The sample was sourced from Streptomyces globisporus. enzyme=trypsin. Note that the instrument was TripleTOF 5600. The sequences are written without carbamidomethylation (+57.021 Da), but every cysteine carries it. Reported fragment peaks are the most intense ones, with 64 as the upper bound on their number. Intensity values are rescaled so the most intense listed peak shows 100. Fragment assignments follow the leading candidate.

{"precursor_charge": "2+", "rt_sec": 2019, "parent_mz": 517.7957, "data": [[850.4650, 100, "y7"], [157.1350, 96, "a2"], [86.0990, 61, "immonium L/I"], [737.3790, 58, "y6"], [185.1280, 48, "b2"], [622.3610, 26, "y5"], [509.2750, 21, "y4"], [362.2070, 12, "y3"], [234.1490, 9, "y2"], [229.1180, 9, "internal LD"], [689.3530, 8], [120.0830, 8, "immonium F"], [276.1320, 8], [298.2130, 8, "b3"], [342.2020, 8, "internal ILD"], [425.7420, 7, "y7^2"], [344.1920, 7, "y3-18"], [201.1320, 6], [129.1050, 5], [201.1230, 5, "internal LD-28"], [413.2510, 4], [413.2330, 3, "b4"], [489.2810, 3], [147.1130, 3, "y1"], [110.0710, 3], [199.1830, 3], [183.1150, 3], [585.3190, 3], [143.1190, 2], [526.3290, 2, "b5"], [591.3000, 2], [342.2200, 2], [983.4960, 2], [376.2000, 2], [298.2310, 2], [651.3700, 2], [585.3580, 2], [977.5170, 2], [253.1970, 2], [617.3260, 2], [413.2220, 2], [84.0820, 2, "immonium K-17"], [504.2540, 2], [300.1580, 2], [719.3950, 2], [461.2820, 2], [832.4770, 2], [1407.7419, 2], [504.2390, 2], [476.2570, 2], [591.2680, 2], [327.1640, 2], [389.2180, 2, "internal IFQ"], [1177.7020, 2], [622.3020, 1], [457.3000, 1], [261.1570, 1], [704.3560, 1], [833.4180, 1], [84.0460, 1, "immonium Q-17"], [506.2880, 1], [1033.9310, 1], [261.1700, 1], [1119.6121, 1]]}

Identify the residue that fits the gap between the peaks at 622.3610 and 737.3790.
The step is 115.0180; aspartate (D) has residue mass 115.0269 and matches it.

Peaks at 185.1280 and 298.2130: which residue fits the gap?
Taking the difference yields 113.0850, in agreement with leucine or isoleucine (L/I), residue mass 113.0841.

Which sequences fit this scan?
AILDIFQSK
Estimated confidence: 99%
Other contenders: none

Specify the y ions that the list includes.
y1, y2, y3, y4, y5, y6 and y7.